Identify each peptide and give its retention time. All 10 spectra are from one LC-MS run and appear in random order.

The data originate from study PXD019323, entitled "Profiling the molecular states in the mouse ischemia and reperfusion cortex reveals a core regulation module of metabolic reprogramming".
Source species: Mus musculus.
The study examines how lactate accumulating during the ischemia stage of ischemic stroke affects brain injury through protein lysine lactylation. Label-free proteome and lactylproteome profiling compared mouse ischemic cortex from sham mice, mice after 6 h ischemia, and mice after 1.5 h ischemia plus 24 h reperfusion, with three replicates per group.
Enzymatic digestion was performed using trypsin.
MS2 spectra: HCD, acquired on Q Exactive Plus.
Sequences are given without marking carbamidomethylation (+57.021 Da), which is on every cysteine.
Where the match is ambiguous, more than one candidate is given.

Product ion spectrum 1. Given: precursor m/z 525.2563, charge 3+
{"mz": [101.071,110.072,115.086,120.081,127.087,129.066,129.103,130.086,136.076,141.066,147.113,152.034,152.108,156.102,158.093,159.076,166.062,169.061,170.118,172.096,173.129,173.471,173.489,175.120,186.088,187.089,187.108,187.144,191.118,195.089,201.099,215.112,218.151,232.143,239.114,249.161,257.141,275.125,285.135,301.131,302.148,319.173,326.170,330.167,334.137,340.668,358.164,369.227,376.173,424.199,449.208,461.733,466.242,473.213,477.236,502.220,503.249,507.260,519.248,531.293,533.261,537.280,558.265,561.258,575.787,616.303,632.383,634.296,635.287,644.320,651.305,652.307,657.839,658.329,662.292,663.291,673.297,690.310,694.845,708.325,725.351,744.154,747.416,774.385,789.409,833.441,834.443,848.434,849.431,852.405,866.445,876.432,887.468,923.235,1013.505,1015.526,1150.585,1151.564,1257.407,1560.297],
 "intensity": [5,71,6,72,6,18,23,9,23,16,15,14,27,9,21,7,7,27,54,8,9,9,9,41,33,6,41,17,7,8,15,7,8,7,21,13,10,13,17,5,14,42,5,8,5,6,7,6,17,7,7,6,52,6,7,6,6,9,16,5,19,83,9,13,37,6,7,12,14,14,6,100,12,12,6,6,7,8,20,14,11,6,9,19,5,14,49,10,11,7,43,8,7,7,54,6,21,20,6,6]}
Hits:
1. GQTHHFK[hydroxyisobutyryl]DAFSGR	very likely
What each peak is: 652.31 -> y6 | 537.28 -> y5 | 120.08 -> imm(F) | 110.07 -> imm(H) | 1013.51 -> y8 | 466.24 -> y4 | 866.45 -> y7 | 319.17 -> y3 | 175.12 -> y1 | 575.79 -> y9 2+ | 186.09 -> b2 | 169.06 -> b2-NH3 | 158.09 -> a2 | 1150.59 -> y9 | 239.11 -> int. TH | 694.85 -> y11 2+ | 533.26 -> a5 | 376.17 -> int. THH | 285.14 -> int. HF | 519.25 -> b8 2+ | 302.15 -> y3-NH3 | 708.33 -> b6 | 635.29 -> y6-NH3 | 644.32 -> y10 2+ | 275.13 -> int. HH | 561.26 -> b5 | 634.30 -> y6-H2O | 849.43 -> y7-NH3 | 848.43 -> y7-H2O | 257.14 -> int. HF-CO | 507.26 -> y8 2+ | 330.17 -> int. K[hydroxyisobutyryl]D | 690.31 -> b6-H2O | 215.11 -> y2-NH3 | 424.20 -> b4 | 449.21 -> y4-NH3 | 358.16 -> int. THH-H2O | 477.24 -> int. FK[hydroxyisobutyryl]D | 232.14 -> y2 | 461.73 -> b7 2+ | 663.29 -> b11-NH3 2+ | 187.09 -> b2 isotope | 101.07 -> imm(Q)
Elution time: 13.6 minutes

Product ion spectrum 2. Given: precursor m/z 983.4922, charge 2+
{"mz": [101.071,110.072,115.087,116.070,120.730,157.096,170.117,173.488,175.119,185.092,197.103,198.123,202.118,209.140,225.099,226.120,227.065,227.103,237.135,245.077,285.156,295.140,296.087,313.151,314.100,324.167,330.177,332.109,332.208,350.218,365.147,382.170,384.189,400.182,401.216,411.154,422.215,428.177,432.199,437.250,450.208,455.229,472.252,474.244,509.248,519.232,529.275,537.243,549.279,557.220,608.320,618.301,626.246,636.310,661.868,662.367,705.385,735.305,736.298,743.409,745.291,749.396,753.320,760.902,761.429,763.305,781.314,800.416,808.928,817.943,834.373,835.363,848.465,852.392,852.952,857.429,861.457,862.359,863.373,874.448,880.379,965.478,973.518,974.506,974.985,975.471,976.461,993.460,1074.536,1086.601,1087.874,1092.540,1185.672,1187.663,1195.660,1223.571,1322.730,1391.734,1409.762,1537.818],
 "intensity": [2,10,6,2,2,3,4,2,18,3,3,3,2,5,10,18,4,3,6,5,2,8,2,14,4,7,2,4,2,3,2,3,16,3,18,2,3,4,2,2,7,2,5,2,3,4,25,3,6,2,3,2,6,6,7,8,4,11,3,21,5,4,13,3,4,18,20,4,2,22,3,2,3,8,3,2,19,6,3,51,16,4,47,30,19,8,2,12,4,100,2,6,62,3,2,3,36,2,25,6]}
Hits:
1. EDSPQSHVLVMK[hydroxyisobutyryl]GAPER	very likely
What each peak is: 1086.60 -> y9 | 1185.67 -> y10 | 874.45 -> y7 | 973.52 -> y8 | 1322.73 -> y11 | 1409.76 -> y12 | 529.28 -> y5 | 817.94 -> y14 2+ | 743.41 -> y6 | 781.31 -> b7 | 861.46 -> y15 2+ | 974.99 -> precursor-NH3 2+ | 175.12 -> y1 | 226.12 -> int. PQ | 763.31 -> b7-H2O | 401.22 -> y3 | 384.19 -> y3-NH3 | 880.38 -> b8 | 313.15 -> int. SPQ | 753.32 -> a7 | 993.46 -> b9 | 110.07 -> imm(H) | 225.10 -> int. SH | 295.14 -> int. SPQ-H2O | 662.37 -> int. PQSHVL | 852.39 -> a8 | 661.87 -> y11 2+ | 324.17 -> int. SHV | 450.21 -> int. PQSH | 549.28 -> int. PQSHV | 1092.54 -> b10 | 237.14 -> int. HV | 1537.82 -> y13 | 626.25 -> b6-H2O | 472.25 -> y4 | 245.08 -> b2 | 209.14 -> int. HV-CO | 428.18 -> int. DSPQ | 332.11 -> b3 | 314.10 -> b3-H2O | 227.07 -> b2-H2O | 965.48 -> a9 | 705.39 -> y12 2+ | 227.10 -> int. PE | 400.18 -> int. SPQS | 185.09 -> int. SP | 198.12 -> int. PQ-CO | 350.22 -> int. HVL | 157.10 -> int. SP-CO | 760.90 -> y13-NH3 2+ | 197.10 -> int. SH-CO | 1223.57 -> b11 | 808.93 -> y14-H2O 2+ | 101.07 -> imm(Q) | 455.23 -> y4-NH3 | 557.22 -> b5 | 411.15 -> b4-H2O | 437.25 -> int. SHVL | 857.43 -> y7-NH3
Elution time: 22.1 minutes

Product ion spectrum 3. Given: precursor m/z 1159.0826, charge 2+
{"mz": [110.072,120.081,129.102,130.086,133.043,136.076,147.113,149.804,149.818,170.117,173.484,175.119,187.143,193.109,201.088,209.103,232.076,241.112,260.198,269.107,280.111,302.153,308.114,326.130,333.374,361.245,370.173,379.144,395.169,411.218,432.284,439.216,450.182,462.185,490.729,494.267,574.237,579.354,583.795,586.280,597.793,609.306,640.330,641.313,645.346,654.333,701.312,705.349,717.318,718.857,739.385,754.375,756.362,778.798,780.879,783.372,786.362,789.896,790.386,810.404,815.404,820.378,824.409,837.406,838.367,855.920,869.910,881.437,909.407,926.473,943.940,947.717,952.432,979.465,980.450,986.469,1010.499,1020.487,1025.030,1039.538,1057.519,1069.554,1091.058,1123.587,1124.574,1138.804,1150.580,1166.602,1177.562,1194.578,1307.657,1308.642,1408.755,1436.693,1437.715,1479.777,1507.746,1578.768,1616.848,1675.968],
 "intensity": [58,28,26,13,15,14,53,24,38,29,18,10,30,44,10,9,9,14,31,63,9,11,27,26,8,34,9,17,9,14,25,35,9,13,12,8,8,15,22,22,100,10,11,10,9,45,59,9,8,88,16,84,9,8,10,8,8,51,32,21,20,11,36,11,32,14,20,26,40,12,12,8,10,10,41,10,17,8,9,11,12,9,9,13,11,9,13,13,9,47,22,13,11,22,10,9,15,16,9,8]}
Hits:
1. HMGLFDHAAK[hydroxyisobutyryl]IEAACFATIK	very likely
What each peak is: 597.79 -> b10 2+ | 718.86 -> b12 2+ | 754.38 -> b13 2+ | 269.11 -> b2 | 701.31 -> b6 | 110.07 -> imm(H) | 147.11 -> y1 | 789.90 -> b14 2+ | 1194.58 -> b10 | 654.33 -> b11 2+ | 980.45 -> b9 | 909.41 -> b8 | 439.22 -> b4 | 361.25 -> y3 | 838.37 -> b7 | 260.20 -> y2 | 120.08 -> imm(F) | 308.11 -> b3-H2O | 326.13 -> b3 | 129.10 -> y1-H2O | 432.28 -> y4 | 1436.69 -> b12 | 586.28 -> b5 | 1307.66 -> b11 | 869.91 -> b15 2+ | 1010.50 -> y9 | 379.14 -> int. ACF | 739.39 -> y6 | 1578.77 -> b14 | 133.04 -> imm(C(cam)) | 1507.75 -> b13 | 579.35 -> y5 | 411.22 -> a4 | 241.11 -> a2 | 1123.59 -> y10 | 1150.58 -> precursor-NH3 2+ | 130.09 -> y1-NH3 | 302.15 -> int. MGL | 1408.76 -> y12 | 201.09 -> int. EA | 780.88 -> b14-H2O 2+ | 1479.78 -> y13 | 450.18 -> int. AACF | 395.17 -> int. DHAA | 232.08 -> int. AC | 1616.85 -> y14 | 1177.56 -> b10-NH3 | 209.10 -> int. HA | 1025.03 -> y18 2+ | 1020.49 -> b18-H2O 2+
Elution time: 37.6 minutes

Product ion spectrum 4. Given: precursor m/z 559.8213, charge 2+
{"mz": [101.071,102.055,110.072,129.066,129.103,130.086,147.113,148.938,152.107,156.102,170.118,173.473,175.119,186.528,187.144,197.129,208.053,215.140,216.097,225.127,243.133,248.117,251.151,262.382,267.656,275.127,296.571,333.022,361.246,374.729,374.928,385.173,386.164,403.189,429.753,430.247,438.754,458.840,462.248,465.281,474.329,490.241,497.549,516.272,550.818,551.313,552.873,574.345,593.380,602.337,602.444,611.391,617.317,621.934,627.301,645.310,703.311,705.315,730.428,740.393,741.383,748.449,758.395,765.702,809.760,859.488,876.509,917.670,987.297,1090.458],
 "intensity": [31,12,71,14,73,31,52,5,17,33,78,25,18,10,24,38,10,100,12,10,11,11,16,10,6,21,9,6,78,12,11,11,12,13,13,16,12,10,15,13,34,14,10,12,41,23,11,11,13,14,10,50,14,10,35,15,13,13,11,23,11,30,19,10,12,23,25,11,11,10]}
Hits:
1. EIQHHLK[hydroxyisobutyryl]K	very likely
What each peak is: 215.14 -> a2 | 361.25 -> y2 | 129.10 -> y1-H2O | 110.07 -> imm(H) | 147.11 -> y1 | 611.39 -> y4 | 550.82 -> precursor-H2O 2+ | 627.30 -> b5-H2O | 474.33 -> y3 | 101.07 -> imm(Q) | 130.09 -> y1-NH3 | 748.45 -> y5 | 876.51 -> y6 | 859.49 -> y6-NH3 | 551.31 -> precursor-NH3 2+ | 740.39 -> b6-H2O | 275.13 -> int. HH | 758.40 -> b6 | 251.15 -> int. HL | 430.25 -> y6-NH3 2+ | 645.31 -> b5 | 490.24 -> b4-H2O | 617.32 -> a5 | 465.28 -> int. HLK[hydroxyisobutyryl] | 593.38 -> y4-H2O | 516.27 -> int. IQHH | 438.75 -> y6 2+ | 374.73 -> y5 2+ | 102.06 -> a1 | 243.13 -> b2 | 225.13 -> b2-H2O
Elution time: 5.7 minutes

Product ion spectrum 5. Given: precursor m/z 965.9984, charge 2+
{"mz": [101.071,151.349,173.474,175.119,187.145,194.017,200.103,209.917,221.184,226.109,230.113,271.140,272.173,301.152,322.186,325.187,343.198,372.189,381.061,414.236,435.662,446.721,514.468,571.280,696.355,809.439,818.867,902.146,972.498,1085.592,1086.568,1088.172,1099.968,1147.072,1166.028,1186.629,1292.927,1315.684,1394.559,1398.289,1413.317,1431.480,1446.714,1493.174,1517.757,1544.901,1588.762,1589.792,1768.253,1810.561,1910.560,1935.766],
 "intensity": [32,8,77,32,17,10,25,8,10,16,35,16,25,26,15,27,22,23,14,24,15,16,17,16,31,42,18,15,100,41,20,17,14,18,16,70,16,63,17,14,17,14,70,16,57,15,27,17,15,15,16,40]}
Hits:
1. ITQAAMETIYLCK[hydroxyisobutyryl]FR	very likely
What each peak is: 972.50 -> y6 | 1446.71 -> y10 | 1186.63 -> y8 | 1315.68 -> y9 | 1517.76 -> y11 | 809.44 -> y5 | 1085.59 -> y7 | 230.11 -> int. TQ | 175.12 -> y1 | 101.07 -> imm(Q) | 696.36 -> y4 | 325.19 -> b3-H2O | 1588.76 -> y12 | 301.15 -> int. TQA | 200.10 -> int. QA | 414.24 -> b4 | 372.19 -> int. TQAA | 343.20 -> b3 | 187.15 -> a2 | 271.14 -> int. QAA | 322.19 -> y2
Elution time: 41.1 minutes

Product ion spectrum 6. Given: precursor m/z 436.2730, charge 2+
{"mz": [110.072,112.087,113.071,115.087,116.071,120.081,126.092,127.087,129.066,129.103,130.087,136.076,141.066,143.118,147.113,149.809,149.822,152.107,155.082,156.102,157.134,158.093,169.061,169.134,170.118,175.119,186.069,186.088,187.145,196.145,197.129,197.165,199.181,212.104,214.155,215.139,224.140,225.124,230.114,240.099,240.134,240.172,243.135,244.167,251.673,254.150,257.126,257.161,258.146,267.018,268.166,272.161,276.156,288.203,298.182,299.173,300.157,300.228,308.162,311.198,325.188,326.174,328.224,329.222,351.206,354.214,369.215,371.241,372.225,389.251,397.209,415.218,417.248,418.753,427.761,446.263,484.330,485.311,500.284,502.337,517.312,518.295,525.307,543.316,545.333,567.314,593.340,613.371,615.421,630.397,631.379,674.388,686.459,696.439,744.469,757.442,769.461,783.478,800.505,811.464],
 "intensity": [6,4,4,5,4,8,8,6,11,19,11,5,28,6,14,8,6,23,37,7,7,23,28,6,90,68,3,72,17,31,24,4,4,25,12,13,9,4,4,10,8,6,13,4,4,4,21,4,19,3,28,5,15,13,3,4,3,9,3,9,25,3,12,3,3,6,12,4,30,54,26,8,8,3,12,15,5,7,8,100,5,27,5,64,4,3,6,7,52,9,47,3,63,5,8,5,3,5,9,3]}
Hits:
1. ANALIK[hydroxyisobutyryl]R	very likely
What each peak is: 502.34 -> y3 | 186.09 -> b2 | 175.12 -> y1 | 686.46 -> y5 | 389.25 -> y2 | 615.42 -> y4 | 372.23 -> y2-NH3 | 169.06 -> b2-NH3 | 158.09 -> a2 | 257.13 -> b3 | 427.76 -> precursor-NH3 2+ | 240.10 -> b3-NH3 | 800.51 -> y6 | 485.31 -> y3-NH3 | 783.48 -> y6-NH3 | 371.24 -> y2-H2O | 299.17 -> int. NAL | 112.09 -> imm(R-NH3)
Elution time: 13.6 minutes

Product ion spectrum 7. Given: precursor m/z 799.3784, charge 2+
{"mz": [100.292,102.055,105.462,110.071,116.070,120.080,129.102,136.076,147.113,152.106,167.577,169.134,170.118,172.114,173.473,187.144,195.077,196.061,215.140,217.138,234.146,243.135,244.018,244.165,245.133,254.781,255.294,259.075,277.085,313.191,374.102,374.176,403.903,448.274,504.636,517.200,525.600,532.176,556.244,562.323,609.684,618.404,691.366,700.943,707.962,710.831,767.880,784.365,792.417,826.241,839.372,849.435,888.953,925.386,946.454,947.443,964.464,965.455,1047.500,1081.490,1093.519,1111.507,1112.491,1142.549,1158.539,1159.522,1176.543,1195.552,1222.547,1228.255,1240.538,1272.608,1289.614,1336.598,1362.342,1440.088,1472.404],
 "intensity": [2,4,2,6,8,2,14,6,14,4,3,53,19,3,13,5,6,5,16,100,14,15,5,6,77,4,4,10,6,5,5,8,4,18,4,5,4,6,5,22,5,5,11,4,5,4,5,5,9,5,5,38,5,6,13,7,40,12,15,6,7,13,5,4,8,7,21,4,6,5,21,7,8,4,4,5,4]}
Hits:
1. LMIEM[Oxidation]DGTENK[hydroxyisobutyryl]SK	very likely
What each peak is: 217.14 -> a2 | 245.13 -> b2 | 964.46 -> y8 | 849.44 -> y7 | 562.32 -> y4 | 1176.54 -> y10-CH4SO | 1240.54 -> y10 | 448.27 -> y3 | 215.14 -> int. IE-CO | 1047.50 -> y9-CH4SO | 243.14 -> int. IE | 129.10 -> y1-H2O | 234.15 -> y2 | 147.11 -> y1 | 1111.51 -> y9 | 946.45 -> y8-H2O | 691.37 -> y5 | 259.08 -> int. EM[Oxidation]-H2O | 792.42 -> y6 | 374.18 -> int. MIE | 947.44 -> y8-NH3 | 1222.55 -> y10-H2O | 277.09 -> int. EM[Oxidation] | 556.24 -> y9 2+ | 102.06 -> imm(E) | 1336.60 -> y11-NH3
Elution time: 16.8 minutes

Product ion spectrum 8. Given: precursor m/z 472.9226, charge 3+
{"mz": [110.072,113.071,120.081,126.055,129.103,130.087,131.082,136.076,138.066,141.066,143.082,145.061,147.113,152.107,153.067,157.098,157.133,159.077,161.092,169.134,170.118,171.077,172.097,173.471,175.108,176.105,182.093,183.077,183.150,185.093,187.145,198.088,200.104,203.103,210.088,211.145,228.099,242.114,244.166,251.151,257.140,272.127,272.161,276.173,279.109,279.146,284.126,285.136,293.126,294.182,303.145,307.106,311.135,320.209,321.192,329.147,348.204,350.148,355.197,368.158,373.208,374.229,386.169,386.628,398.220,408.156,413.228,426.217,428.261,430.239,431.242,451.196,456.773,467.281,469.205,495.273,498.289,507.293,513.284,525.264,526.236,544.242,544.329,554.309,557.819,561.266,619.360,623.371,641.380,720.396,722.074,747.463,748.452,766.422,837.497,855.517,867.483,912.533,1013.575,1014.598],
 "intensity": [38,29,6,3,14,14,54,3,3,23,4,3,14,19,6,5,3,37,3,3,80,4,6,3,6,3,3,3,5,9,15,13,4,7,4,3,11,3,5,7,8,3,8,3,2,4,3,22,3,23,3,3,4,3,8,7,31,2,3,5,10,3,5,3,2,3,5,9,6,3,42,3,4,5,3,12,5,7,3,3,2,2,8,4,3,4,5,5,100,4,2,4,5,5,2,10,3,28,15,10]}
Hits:
1. GTGSTTGK[hydroxyisobutyryl]PLHFK	very likely
What each peak is: 641.38 -> y5 | 131.08 -> a2 | 431.24 -> y3 | 110.07 -> imm(H) | 159.08 -> b2 | 348.20 -> int. PLH | 912.53 -> y7 | 141.07 -> b2-H2O | 294.18 -> y2 | 285.14 -> int. HF | 1013.58 -> y8 | 147.11 -> y1 | 129.10 -> y1-H2O | 130.09 -> y1-NH3 | 198.09 -> b3-H2O | 495.27 -> int. PLHF | 373.21 -> int. TGK[hydroxyisobutyryl] | 855.52 -> y6 | 185.09 -> int. TT-H2O | 321.19 -> y5 2+ | 257.14 -> int. HF-CO | 272.16 -> int. GK[hydroxyisobutyryl] | 544.33 -> y4 | 507.29 -> y8 2+ | 203.10 -> int. TT | 251.15 -> int. LH | 175.11 -> int. TT-CO | 120.08 -> imm(F) | 428.26 -> y6 2+ | 413.23 -> y3-H2O | 244.17 -> int. GK[hydroxyisobutyryl]-CO | 498.29 -> y8-H2O 2+ | 183.15 -> int. PL-CO | 386.17 -> b5-H2O | 456.77 -> y7 2+ | 145.06 -> int. GS | 276.17 -> y2-H2O | 355.20 -> int. TGK[hydroxyisobutyryl]-H2O | 557.82 -> y9 2+ | 211.15 -> int. PL | 398.22 -> int. LHF | 544.24 -> b7-H2O
Elution time: 16.6 minutes

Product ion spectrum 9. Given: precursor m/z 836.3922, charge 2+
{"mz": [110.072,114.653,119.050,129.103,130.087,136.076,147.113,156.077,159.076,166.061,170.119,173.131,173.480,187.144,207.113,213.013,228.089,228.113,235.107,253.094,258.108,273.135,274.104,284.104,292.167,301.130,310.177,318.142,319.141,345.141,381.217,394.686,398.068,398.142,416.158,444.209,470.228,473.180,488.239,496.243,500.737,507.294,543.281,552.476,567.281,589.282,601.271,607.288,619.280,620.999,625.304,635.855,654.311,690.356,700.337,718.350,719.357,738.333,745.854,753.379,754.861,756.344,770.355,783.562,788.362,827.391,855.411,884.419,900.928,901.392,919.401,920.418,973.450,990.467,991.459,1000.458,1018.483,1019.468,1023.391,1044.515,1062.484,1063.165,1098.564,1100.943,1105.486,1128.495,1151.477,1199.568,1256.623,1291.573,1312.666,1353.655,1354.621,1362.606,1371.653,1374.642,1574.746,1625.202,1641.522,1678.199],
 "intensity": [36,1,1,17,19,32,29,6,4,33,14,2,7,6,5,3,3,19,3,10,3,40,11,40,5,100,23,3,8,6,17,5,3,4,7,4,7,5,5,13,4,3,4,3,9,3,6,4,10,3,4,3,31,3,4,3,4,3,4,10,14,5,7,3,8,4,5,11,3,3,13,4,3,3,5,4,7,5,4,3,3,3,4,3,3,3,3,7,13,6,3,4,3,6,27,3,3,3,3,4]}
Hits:
1. YHDGTK[hydroxyisobutyryl]MVSADAYK	very likely
What each peak is: 301.13 -> b2 | 273.14 -> a2 | 110.07 -> imm(H) | 136.08 -> imm(Y) | 654.31 -> y6 | 147.11 -> y1 | 1371.65 -> y12 | 310.18 -> y2 | 130.09 -> y1-NH3 | 381.22 -> y3 | 129.10 -> y1-H2O | 754.86 -> y13 2+ | 496.24 -> y4 | 1256.62 -> y11 | 919.40 -> b7 | 884.42 -> y8 | 274.10 -> int. DGT | 753.38 -> y7 | 253.09 -> int. HD | 567.28 -> y5 | 788.36 -> b6 | 1018.48 -> b8 | 770.36 -> b6-H2O | 416.16 -> b3 | 1362.61 -> b12 | 345.14 -> int. SADA | 1291.57 -> b11 | 292.17 -> y2-H2O | 207.11 -> int. AY-CO | 488.24 -> int. DGTK[hydroxyisobutyryl] | 473.18 -> b4 | 159.08 -> int. GT | 1098.56 -> y9 | 745.85 -> y13-H2O 2+ | 1000.46 -> b8-H2O | 827.39 -> precursor-H2O 2+ | 398.14 -> b3-H2O | 500.74 -> b8-H2O 2+ | 1353.66 -> y12-H2O | 901.39 -> b7-H2O | 258.11 -> int. ADA | 235.11 -> int. AY | 1354.62 -> y12-NH3
Elution time: 18.1 minutes

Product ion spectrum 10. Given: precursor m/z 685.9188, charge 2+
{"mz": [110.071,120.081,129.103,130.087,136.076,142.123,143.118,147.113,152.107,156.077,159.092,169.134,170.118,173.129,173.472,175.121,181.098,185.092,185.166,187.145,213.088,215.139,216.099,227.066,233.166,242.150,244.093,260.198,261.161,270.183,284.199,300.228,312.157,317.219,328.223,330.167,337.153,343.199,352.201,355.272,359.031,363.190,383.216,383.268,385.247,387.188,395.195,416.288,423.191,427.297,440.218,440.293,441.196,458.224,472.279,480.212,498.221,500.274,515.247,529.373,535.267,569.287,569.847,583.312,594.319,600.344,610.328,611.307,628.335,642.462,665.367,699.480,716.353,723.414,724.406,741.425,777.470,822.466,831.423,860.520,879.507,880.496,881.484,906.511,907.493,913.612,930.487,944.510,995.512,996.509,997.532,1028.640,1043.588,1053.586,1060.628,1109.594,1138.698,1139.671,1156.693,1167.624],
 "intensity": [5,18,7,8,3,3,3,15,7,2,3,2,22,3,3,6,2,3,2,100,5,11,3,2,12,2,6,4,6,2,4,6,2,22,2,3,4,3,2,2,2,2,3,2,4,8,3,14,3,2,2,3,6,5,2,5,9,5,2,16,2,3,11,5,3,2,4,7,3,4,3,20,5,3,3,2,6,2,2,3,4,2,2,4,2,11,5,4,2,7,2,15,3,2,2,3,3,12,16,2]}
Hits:
1. TIQDK[hydroxyisobutyryl]GILVGIK	very likely
What each peak is: 187.15 -> a2 | 317.22 -> y3 | 699.48 -> y7 | 529.37 -> y5 | 1156.69 -> y10 | 147.11 -> y1 | 1028.64 -> y9 | 416.29 -> y4 | 1139.67 -> y10-NH3 | 215.14 -> b2 | 569.85 -> y10-H2O 2+ | 913.61 -> y8 | 387.19 -> int. DK[hydroxyisobutyryl]G | 130.09 -> y1-NH3 | 129.10 -> y1-H2O | 244.09 -> int. QD | 441.20 -> b4-NH3 | 458.22 -> b4 | 500.27 -> int. DK[hydroxyisobutyryl]GI | 385.25 -> int. K[hydroxyisobutyryl]GI | 260.20 -> y2 | 642.46 -> y6 | 284.20 -> int. GIL | 1138.70 -> y10-H2O | 343.20 -> b3 | 216.10 -> int. QD-CO | 330.17 -> int. DK[hydroxyisobutyryl] | 440.22 -> b4-H2O | 383.27 -> int. GILV | 242.15 -> int. IQ | 270.18 -> int. LVG | 515.25 -> int. QDK[hydroxyisobutyryl]G
Elution time: 32.8 minutes